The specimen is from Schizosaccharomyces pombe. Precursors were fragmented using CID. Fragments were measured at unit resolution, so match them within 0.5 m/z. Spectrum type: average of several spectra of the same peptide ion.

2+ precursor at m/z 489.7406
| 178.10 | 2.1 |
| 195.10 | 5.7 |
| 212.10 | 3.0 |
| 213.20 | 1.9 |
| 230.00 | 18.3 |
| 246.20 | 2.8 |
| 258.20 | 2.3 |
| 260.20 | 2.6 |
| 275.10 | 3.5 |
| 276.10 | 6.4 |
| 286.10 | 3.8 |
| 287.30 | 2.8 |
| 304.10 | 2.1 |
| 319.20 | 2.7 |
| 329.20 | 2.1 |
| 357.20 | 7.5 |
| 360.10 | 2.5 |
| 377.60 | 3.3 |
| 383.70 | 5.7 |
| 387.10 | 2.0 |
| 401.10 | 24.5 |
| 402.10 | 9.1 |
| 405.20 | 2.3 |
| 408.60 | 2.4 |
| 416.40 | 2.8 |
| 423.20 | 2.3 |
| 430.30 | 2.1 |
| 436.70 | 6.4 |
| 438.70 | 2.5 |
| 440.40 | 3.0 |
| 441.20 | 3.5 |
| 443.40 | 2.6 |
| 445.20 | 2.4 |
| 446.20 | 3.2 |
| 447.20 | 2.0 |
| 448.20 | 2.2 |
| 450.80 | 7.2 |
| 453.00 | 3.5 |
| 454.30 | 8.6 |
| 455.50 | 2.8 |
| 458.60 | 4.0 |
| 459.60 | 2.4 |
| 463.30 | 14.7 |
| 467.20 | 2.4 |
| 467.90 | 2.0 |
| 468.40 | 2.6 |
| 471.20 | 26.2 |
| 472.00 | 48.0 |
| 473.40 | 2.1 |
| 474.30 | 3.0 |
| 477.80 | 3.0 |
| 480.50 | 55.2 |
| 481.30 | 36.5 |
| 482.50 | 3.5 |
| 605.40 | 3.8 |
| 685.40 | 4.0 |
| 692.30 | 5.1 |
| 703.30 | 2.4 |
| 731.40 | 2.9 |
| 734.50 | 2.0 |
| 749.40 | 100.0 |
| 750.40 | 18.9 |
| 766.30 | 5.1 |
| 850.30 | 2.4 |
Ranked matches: {"TQGSSIEEK": "confident, 99%"}
Chemical formula: C39H67N11O18
Calculated monoisotopic mass: 977.4666 Da
Share of listed intensity explained: 43%
Cleavages seen: 5 of 8
Protein: Trehalose-phosphatase (tpp1, P78875)
Residues: 671-679
Order not fixed by the main ion series: T1-Q2, S5-I6, E8-K9
Assigned peaks: 212.10 -> b2-18, 230.00 -> b2, 258.20 -> y2-18, 276.10 -> y2, 357.20 -> b4-17, 387.10 -> y3-18, 405.20 -> y3, 480.50 -> prec-18^2, 605.40 -> y5, 692.30 -> y6, 703.30 -> b7, 731.40 -> y7-18, 749.40 -> y7, 750.40 -> y7 M+1